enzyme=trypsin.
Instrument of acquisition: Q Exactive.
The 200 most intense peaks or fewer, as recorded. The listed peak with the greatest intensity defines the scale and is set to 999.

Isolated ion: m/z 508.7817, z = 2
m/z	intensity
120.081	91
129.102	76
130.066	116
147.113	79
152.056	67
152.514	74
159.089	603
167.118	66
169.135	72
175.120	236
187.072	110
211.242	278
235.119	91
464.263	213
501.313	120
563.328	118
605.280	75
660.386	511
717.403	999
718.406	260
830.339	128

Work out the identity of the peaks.
y(1) +R (175.120) | y(4) +AAF (464.263) | y(5) +V (563.328) | y(6) +P (660.386) | y(7) +G (717.403) | b(2) +DA (187.072) | immonium F (120.081) | y(7) M+1 (718.406)

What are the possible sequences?
DAIGPVAAFR 0.99